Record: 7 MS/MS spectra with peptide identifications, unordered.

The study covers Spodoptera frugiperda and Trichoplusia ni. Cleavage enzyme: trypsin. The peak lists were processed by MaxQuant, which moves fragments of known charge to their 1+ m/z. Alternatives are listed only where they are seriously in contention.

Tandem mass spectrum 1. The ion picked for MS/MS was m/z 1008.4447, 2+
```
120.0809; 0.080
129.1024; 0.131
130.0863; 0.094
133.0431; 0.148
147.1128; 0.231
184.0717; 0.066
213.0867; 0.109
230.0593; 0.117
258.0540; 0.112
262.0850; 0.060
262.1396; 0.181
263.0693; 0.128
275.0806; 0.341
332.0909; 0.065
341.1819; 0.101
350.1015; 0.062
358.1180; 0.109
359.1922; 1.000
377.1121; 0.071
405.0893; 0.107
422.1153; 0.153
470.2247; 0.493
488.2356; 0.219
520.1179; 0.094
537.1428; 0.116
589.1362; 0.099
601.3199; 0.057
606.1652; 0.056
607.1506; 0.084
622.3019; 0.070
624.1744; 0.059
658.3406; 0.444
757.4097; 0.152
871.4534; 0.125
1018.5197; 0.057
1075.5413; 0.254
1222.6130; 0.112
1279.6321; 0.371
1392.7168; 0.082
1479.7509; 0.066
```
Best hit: C[+57.0215]NM[+15.9949]DSLGFGFNVGIEPDK
ID confidence: 99%
Bond coverage: 16 of 17
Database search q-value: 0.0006
Labelled peaks:
```
120.0809; 0.080 = imm. F
129.1024; 0.131 = y1-H2O+
130.0863; 0.094 = y1-NH3+
133.0431; 0.148 = a1+
147.1128; 0.231 = y1+
184.0717; 0.066 = ?
213.0867; 0.109 = int. PD
230.0593; 0.117 = ?
258.0540; 0.112 = b2-NH3+
262.0850; 0.060 = int. NM[+15.9949]
262.1396; 0.181 = y2+
263.0693; 0.128 = int. M[+15.9949]D
275.0806; 0.341 = b2+
332.0909; 0.065 = int. M[+15.9949]DS-H2O
341.1819; 0.101 = y3-H2O+
350.1015; 0.062 = int. M[+15.9949]DS
358.1180; 0.109 = b3-CH4SO+
359.1922; 1.000 = y3+
377.1121; 0.071 = int. NM[+15.9949]D
405.0893; 0.107 = b3-NH3+
422.1153; 0.153 = b3+
470.2247; 0.493 = y4-H2O+
488.2356; 0.219 = y4+
520.1179; 0.094 = b4-NH3+
537.1428; 0.116 = b4+
589.1362; 0.099 = ?
601.3199; 0.057 = y5+
606.1652; 0.056 = b5-H2O+
607.1506; 0.084 = b5-NH3+
622.3019; 0.070 = ?
624.1744; 0.059 = b5+
658.3406; 0.444 = y6+
757.4097; 0.152 = y7+
871.4534; 0.125 = y8+
1018.5197; 0.057 = y9+
1075.5413; 0.254 = y10+
1222.6130; 0.112 = y11+
1279.6321; 0.371 = y12+
1392.7168; 0.082 = y13+
1479.7509; 0.066 = y14+
```

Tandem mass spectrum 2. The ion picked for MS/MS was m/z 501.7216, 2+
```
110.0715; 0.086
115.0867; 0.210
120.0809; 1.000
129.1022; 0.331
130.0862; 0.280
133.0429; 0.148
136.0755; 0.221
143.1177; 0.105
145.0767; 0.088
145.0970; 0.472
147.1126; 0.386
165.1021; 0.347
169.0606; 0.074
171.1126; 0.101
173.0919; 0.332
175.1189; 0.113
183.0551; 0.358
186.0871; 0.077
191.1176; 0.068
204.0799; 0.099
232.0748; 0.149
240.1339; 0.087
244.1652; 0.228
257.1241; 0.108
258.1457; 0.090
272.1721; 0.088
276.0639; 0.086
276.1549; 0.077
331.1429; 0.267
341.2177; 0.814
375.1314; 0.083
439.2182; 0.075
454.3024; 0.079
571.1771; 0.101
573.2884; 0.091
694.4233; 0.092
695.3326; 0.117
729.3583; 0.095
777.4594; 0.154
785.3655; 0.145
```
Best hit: FC[+57.0215]ANAYEK
ID confidence: 99%
Bond coverage: 4 of 7
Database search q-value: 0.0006
Taxon: Spodoptera frugiperda
Labelled peaks:
```
110.0715; 0.086 = ?
115.0867; 0.210 = ?
120.0809; 1.000 = imm. F
129.1022; 0.331 = y1-H2O+
130.0862; 0.280 = y1-NH3+
133.0429; 0.148 = imm. C(cam)
136.0755; 0.221 = imm. Y
143.1177; 0.105 = ?
145.0767; 0.088 = ?
145.0970; 0.472 = ?
147.1126; 0.386 = y1+
165.1021; 0.347 = ?
169.0606; 0.074 = ?
171.1126; 0.101 = ?
173.0919; 0.332 = ?
175.1189; 0.113 = ?
183.0551; 0.358 = ?
186.0871; 0.077 = ?
191.1176; 0.068 = ?
204.0799; 0.099 = ?
232.0748; 0.149 = ?
240.1339; 0.087 = ?
244.1652; 0.228 = ?
257.1241; 0.108 = int. ANA
258.1457; 0.090 = y2-H2O+
272.1721; 0.088 = ?
276.0639; 0.086 = ?
276.1549; 0.077 = y2+
331.1429; 0.267 = ?
341.2177; 0.814 = ?
375.1314; 0.083 = ?
439.2182; 0.075 = y3+
454.3024; 0.079 = ?
571.1771; 0.101 = ?
573.2884; 0.091 = ?
694.4233; 0.092 = ?
695.3326; 0.117 = y6+
729.3583; 0.095 = ?
777.4594; 0.154 = ?
785.3655; 0.145 = ?
```

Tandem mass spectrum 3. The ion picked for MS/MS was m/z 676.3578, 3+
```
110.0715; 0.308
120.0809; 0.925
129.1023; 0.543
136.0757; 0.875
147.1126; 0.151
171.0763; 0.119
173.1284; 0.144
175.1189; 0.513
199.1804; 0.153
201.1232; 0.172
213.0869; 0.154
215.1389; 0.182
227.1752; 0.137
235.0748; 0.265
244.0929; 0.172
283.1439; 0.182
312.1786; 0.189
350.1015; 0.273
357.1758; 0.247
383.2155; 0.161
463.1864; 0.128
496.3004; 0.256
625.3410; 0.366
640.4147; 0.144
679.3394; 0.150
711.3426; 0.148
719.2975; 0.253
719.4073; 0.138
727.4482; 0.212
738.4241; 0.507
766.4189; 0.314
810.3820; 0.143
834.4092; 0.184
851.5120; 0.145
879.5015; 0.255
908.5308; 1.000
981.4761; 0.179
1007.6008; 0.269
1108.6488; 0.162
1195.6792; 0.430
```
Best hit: M[+15.9949]SDIQQISTVGLLELAHR
ID confidence: 99%
Bond coverage: 15 of 17
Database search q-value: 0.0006
Taxon: Spodoptera frugiperda
Labelled peaks:
```
110.0715; 0.308 = imm. H
120.0809; 0.925 = ?
129.1023; 0.543 = ?
136.0757; 0.875 = ?
147.1126; 0.151 = ?
171.0763; 0.119 = b2-CH4SO+
173.1284; 0.144 = int. IS-CO
175.1189; 0.513 = y1+
199.1804; 0.153 = int. LL-CO
201.1232; 0.172 = int. IS
213.0869; 0.154 = ?
215.1389; 0.182 = ?
227.1752; 0.137 = int. LL
235.0748; 0.265 = b2+
244.0929; 0.172 = ?
283.1439; 0.182 = ?
312.1786; 0.189 = y2+
350.1015; 0.273 = b3+
357.1758; 0.247 = int. DIQ
383.2155; 0.161 = y3+
463.1864; 0.128 = b4+
496.3004; 0.256 = y4+
625.3410; 0.366 = y5+
640.4147; 0.144 = ?
679.3394; 0.150 = ?
711.3426; 0.148 = ?
719.2975; 0.253 = b6+
719.4073; 0.138 = ?
727.4482; 0.212 = ?
738.4241; 0.507 = y6+
766.4189; 0.314 = ?
810.3820; 0.143 = ?
834.4092; 0.184 = ?
851.5120; 0.145 = y7+
879.5015; 0.255 = ?
908.5308; 1.000 = y8+
981.4761; 0.179 = ?
1007.6008; 0.269 = y9+
1108.6488; 0.162 = y10+
1195.6792; 0.430 = y11+
```

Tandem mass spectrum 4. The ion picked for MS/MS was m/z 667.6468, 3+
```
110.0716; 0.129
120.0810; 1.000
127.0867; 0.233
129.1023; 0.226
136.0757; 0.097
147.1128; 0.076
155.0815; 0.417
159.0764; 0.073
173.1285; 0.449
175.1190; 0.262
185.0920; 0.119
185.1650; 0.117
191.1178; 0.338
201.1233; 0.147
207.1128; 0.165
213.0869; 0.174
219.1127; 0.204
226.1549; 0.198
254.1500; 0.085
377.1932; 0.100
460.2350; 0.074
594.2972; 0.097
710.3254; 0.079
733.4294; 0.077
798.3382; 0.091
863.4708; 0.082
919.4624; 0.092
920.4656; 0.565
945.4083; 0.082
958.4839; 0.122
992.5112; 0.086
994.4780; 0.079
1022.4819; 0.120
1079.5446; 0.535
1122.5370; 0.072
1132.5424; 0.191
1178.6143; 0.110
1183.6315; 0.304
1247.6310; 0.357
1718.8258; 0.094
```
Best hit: FASFGEDPKEEVM[+15.9949]TLER
ID confidence: 90%
Bond coverage: 4 of 16
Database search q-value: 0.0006
Labelled peaks:
```
110.0716; 0.129 = ?
120.0810; 1.000 = imm. F
127.0867; 0.233 = ?
129.1023; 0.226 = ?
136.0757; 0.097 = ?
147.1128; 0.076 = ?
155.0815; 0.417 = ?
159.0764; 0.073 = ?
173.1285; 0.449 = ?
175.1190; 0.262 = y1+
185.0920; 0.119 = ?
185.1650; 0.117 = ?
191.1178; 0.338 = a2+
201.1233; 0.147 = ?
207.1128; 0.165 = ?
213.0869; 0.174 = ?
219.1127; 0.204 = b2+
226.1549; 0.198 = ?
254.1500; 0.085 = ?
377.1932; 0.100 = ?
460.2350; 0.074 = ?
594.2972; 0.097 = ?
710.3254; 0.079 = ?
733.4294; 0.077 = ?
798.3382; 0.091 = ?
863.4708; 0.082 = ?
919.4624; 0.092 = ?
920.4656; 0.565 = ?
945.4083; 0.082 = ?
958.4839; 0.122 = y8-CH4SO+
992.5112; 0.086 = ?
994.4780; 0.079 = ?
1022.4819; 0.120 = y8+
1079.5446; 0.535 = ?
1122.5370; 0.072 = ?
1132.5424; 0.191 = ?
1178.6143; 0.110 = ?
1183.6315; 0.304 = y10-CH4SO+
1247.6310; 0.357 = y10+
1718.8258; 0.094 = y15-CH4SO+
```

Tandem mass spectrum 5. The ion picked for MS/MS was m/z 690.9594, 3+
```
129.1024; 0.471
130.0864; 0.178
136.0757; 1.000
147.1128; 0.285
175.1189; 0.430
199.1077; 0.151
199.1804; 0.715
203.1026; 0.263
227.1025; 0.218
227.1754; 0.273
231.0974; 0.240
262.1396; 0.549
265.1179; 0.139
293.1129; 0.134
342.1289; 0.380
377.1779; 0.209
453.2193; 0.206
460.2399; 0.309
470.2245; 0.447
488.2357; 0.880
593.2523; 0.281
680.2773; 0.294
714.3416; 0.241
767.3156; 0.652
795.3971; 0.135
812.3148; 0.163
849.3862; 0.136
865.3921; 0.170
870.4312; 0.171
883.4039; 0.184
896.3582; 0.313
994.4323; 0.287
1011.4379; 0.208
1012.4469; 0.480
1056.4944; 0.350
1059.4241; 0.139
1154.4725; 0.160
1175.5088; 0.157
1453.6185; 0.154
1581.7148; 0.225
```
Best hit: ENARPWEEYESSSESDR
ID confidence: 99%
Bond coverage: 8 of 16
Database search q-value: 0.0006
Labelled peaks:
```
129.1024; 0.471 = ?
130.0864; 0.178 = ?
136.0757; 1.000 = imm. Y
147.1128; 0.285 = ?
175.1189; 0.430 = y1+
199.1077; 0.151 = ?
199.1804; 0.715 = ?
203.1026; 0.263 = ?
227.1025; 0.218 = ?
227.1754; 0.273 = ?
231.0974; 0.240 = ?
262.1396; 0.549 = ?
265.1179; 0.139 = ?
293.1129; 0.134 = ?
342.1289; 0.380 = ?
377.1779; 0.209 = y3+
453.2193; 0.206 = b4-H2O+
460.2399; 0.309 = ?
470.2245; 0.447 = ?
488.2357; 0.880 = ?
593.2523; 0.281 = y5+
680.2773; 0.294 = y6+
714.3416; 0.241 = ?
767.3156; 0.652 = y7+
795.3971; 0.135 = ?
812.3148; 0.163 = ?
849.3862; 0.136 = ?
865.3921; 0.170 = b7-H2O+
870.4312; 0.171 = ?
883.4039; 0.184 = b7+
896.3582; 0.313 = y8+
994.4323; 0.287 = b8-H2O+
1011.4379; 0.208 = ?
1012.4469; 0.480 = b8+
1056.4944; 0.350 = ?
1059.4241; 0.139 = y9+
1154.4725; 0.160 = ?
1175.5088; 0.157 = b9+
1453.6185; 0.154 = ?
1581.7148; 0.225 = ?
```

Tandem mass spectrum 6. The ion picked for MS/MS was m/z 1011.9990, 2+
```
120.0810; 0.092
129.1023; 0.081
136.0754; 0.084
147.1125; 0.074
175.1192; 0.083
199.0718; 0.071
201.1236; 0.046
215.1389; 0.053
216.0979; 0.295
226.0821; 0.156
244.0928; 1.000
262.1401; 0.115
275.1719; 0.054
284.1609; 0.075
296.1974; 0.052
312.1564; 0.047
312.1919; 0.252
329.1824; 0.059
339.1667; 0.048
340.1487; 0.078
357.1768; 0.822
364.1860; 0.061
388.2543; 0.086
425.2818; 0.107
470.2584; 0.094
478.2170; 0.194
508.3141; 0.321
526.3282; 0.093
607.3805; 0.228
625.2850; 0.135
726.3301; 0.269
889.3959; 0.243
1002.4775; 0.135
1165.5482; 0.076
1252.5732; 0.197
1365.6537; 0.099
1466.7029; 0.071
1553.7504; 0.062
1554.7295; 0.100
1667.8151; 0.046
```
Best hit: NEILSTLSYLYTFSEDK
ID confidence: 99%
Bond coverage: 14 of 16
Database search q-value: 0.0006
Taxon: Spodoptera frugiperda
Labelled peaks:
```
120.0810; 0.092 = imm. F
129.1023; 0.081 = y1-H2O+
136.0754; 0.084 = imm. Y
147.1125; 0.074 = y1+
175.1192; 0.083 = ?
199.0718; 0.071 = ?
201.1236; 0.046 = int. LS
215.1389; 0.053 = int. TL
216.0979; 0.295 = a2+
226.0821; 0.156 = b2-H2O+
244.0928; 1.000 = b2+
262.1401; 0.115 = y2+
275.1719; 0.054 = ?
284.1609; 0.075 = ?
296.1974; 0.052 = ?
312.1564; 0.047 = ?
312.1919; 0.252 = ?
329.1824; 0.059 = a3+
339.1667; 0.048 = b3-H2O+
340.1487; 0.078 = b3-NH3+
357.1768; 0.822 = b3+
364.1860; 0.061 = int. LSY
388.2543; 0.086 = ?
425.2818; 0.107 = ?
470.2584; 0.094 = b4+
478.2170; 0.194 = y4+
508.3141; 0.321 = ?
526.3282; 0.093 = ?
607.3805; 0.228 = ?
625.2850; 0.135 = y5+
726.3301; 0.269 = y6+
889.3959; 0.243 = y7+
1002.4775; 0.135 = y8+
1165.5482; 0.076 = y9+
1252.5732; 0.197 = y10+
1365.6537; 0.099 = y11+
1466.7029; 0.071 = y12+
1553.7504; 0.062 = y13+
1554.7295; 0.100 = ?
1667.8151; 0.046 = ?
```

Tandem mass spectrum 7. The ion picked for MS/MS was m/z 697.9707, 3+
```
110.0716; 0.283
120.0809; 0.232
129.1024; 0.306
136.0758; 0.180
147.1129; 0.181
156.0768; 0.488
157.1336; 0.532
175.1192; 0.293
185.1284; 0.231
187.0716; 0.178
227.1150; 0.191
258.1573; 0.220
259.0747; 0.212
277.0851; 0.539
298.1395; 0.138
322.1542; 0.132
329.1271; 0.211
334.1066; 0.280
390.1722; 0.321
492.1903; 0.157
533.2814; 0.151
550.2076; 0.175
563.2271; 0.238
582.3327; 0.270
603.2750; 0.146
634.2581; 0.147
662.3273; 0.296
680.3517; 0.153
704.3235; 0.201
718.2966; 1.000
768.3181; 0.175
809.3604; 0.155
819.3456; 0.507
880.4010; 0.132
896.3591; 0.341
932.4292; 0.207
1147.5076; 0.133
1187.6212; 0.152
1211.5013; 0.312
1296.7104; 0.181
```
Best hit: RFGTAEM[+15.9949]ATDDLTTEDM[+15.9949]R
ID confidence: 90%
Bond coverage: 8 of 17
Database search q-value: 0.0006
Taxon: Spodoptera frugiperda
Labelled peaks:
```
110.0716; 0.283 = ?
120.0809; 0.232 = imm. F
129.1024; 0.306 = ?
136.0758; 0.180 = ?
147.1129; 0.181 = ?
156.0768; 0.488 = ?
157.1336; 0.532 = ?
175.1192; 0.293 = y1+
185.1284; 0.231 = ?
187.0716; 0.178 = ?
227.1150; 0.191 = ?
258.1573; 0.220 = y2-CH4SO+
259.0747; 0.212 = ?
277.0851; 0.539 = ?
298.1395; 0.138 = ?
322.1542; 0.132 = y2+
329.1271; 0.211 = ?
334.1066; 0.280 = ?
390.1722; 0.321 = ?
492.1903; 0.157 = ?
533.2814; 0.151 = b5+
550.2076; 0.175 = ?
563.2271; 0.238 = ?
582.3327; 0.270 = ?
603.2750; 0.146 = y5-CH4SO+
634.2581; 0.147 = ?
662.3273; 0.296 = b6+
680.3517; 0.153 = ?
704.3235; 0.201 = y6-CH4SO+
718.2966; 1.000 = ?
768.3181; 0.175 = y6+
809.3604; 0.155 = b7+
819.3456; 0.507 = ?
880.4010; 0.132 = b8+
896.3591; 0.341 = ?
932.4292; 0.207 = y8-CH4SO+
1147.5076; 0.133 = b11-CH4SO+
1187.6212; 0.152 = ?
1211.5013; 0.312 = b11+
1296.7104; 0.181 = ?
```